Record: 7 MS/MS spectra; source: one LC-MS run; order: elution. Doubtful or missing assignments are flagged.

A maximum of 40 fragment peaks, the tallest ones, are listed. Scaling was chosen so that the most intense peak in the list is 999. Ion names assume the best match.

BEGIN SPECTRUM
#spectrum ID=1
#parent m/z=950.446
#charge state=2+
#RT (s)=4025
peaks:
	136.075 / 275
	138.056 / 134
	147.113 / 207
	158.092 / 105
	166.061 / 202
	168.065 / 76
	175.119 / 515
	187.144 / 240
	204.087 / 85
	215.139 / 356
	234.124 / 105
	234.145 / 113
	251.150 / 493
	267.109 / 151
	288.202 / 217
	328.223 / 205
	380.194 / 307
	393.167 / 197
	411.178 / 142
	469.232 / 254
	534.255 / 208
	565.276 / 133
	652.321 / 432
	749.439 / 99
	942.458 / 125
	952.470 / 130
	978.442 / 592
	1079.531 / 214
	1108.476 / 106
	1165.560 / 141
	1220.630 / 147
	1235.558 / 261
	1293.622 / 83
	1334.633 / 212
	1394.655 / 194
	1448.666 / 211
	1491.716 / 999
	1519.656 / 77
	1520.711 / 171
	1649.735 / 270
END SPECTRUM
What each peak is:
* 175.119 = y1
* 652.321 = y5
* 978.442 = y8
* 1235.558 = y10
* 1334.633 = y11
* 1448.666 = y12
* 251.150 = b2
* 380.194 = b3
* 565.276 = b5
* 158.092 = y1-NH3
What it could be:
  IHEANVQEPNDMAQFR isolated at M+1 99%

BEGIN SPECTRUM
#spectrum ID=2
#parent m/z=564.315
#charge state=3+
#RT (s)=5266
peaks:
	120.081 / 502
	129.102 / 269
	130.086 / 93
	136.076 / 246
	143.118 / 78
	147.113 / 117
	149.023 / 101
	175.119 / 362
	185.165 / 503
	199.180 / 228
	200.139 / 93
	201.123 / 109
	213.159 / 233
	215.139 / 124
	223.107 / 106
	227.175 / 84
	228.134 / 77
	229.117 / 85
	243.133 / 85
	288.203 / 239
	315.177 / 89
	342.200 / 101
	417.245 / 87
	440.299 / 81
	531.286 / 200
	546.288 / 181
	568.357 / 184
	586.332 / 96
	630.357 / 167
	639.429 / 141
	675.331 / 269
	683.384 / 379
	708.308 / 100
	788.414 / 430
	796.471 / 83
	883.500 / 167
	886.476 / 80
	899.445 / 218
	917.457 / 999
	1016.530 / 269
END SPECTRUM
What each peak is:
* 175.119 = y1
* 288.203 = y2
* 586.332 = y5
* 683.384 = y6
* 342.200 = y6(2+)
* 796.471 = y7
* 883.500 = y8
* 227.175 = b2
* 199.180 = a2
What it could be:
  ILNIESHSLPPNSLR isolated at M+1 95%

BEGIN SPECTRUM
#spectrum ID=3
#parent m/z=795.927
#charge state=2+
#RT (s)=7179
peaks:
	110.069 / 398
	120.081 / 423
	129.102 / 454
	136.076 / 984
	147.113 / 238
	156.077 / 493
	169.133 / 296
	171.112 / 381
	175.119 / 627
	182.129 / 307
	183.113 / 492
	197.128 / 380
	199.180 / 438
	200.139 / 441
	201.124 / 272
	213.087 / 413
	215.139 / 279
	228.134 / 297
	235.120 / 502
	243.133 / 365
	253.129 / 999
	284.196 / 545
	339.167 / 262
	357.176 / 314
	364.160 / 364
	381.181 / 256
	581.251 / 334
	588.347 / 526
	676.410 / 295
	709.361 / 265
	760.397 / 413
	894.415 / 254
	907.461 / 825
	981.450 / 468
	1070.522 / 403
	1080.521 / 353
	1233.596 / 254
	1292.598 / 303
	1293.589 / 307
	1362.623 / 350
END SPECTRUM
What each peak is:
* 156.077 = y1
* 253.129 = y2
* 709.361 = y6
* 171.112 = b2
* 284.196 = b3
* 235.120 = y2-H2O
* 364.160 = y3-NH3
* 339.167 = int ENL-H2O
* 357.176 = int ENL
* 110.069 = H immonium
What it could be:
  IGILEENLTQVQPH 90%

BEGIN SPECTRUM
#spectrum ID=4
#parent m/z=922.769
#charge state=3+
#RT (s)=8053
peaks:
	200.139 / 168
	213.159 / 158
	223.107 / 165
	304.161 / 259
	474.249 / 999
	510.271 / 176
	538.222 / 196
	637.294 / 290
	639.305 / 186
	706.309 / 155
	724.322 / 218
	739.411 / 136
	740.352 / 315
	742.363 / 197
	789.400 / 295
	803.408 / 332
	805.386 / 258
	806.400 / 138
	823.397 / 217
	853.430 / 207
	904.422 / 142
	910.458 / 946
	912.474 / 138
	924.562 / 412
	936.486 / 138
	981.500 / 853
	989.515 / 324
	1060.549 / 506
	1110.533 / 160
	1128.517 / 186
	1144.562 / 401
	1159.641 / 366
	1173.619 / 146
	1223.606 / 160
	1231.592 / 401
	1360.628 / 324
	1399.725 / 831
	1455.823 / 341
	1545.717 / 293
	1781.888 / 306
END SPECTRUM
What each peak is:
* 936.486 = y8
* 805.386 = b7
What it could be:
  TN[+0.9840]SMNKKNIDHANM[+15.9949]VDSNYTNPLK 15%
  AYHEQLSVAEITNAC[+57.0215]FEPANQM[+15.9949]VK 10%
  TNSMNKKNIDHANM[+15.9949]VDSNYTNPLK isolated at M+1 10%
  TNSM[+15.9949]NKKNIDHANMVDSNYTNPLK isolated at M+1 5%
  anything else 60%

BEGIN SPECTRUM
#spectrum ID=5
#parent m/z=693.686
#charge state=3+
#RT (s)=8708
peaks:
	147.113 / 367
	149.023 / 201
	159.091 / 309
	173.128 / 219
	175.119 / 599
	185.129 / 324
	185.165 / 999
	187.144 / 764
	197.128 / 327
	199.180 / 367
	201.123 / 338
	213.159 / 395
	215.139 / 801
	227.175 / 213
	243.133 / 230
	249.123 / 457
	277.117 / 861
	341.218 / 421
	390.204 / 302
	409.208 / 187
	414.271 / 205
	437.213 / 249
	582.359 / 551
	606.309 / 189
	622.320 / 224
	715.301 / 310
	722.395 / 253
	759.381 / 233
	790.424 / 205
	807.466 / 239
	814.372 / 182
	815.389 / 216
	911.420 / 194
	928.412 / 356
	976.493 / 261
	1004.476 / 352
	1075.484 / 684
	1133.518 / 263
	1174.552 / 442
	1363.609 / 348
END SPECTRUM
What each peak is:
* 147.113 = y1
* 409.208 = y3
* 622.320 = y5
* 759.381 = y6
* 1004.476 = y9
* 1133.518 = y10
* 1363.609 = y12
* 213.159 = b2
* 185.165 = a2
* 390.204 = int FEL
What it could be:
  IVFELLTEEGSTHNVFDK isolated at M+1 90%

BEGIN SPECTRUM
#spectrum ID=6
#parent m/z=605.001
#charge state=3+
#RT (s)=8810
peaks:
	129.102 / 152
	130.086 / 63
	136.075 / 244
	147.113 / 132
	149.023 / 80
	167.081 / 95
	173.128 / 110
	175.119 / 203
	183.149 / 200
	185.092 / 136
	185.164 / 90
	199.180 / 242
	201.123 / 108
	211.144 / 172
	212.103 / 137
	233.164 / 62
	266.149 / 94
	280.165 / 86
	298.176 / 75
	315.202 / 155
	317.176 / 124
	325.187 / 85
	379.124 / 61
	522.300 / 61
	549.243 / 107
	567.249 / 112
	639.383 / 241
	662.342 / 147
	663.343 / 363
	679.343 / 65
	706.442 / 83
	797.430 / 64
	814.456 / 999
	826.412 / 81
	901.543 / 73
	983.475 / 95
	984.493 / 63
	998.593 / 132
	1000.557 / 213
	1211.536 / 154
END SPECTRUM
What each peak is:
* 147.113 = y1
* 315.202 = y3
* 639.383 = y6
* 567.249 = b5
* 129.102 = y1-H2O
* 130.086 = y1-NH3
* 201.123 = y2-NH3
* 298.176 = y3-NH3
* 549.243 = b5-H2O
What it could be:
  NHDSLPWPLIPNLPAK isolated at M+1 85%
  anything else 15%

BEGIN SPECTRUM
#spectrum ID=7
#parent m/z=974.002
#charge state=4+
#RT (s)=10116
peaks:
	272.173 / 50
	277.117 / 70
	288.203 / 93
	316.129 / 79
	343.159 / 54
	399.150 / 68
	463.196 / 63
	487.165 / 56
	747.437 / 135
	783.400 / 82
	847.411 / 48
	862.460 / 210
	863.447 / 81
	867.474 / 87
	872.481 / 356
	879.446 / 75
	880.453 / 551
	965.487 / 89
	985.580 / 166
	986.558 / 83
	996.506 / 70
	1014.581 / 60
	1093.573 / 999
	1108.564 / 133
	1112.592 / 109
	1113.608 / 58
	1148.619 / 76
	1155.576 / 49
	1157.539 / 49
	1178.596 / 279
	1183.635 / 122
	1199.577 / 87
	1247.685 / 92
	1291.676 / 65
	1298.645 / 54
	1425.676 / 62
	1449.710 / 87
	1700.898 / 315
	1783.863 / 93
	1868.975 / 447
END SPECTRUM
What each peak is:
* 867.474 = y7
* 996.506 = y8
* 1093.573 = y9
What it could be:
  VEWEFIPTSGLKPGMHITGGDIYGIVPENTLVQHR isolated at M+2 60%
  anything else 40%

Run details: Origin (species): Schistosoma mansoni. Experimental condition: material: male head; time: adult, 45 days after mouse infection; sex: male. Peptides were produced with trypsin as the protease.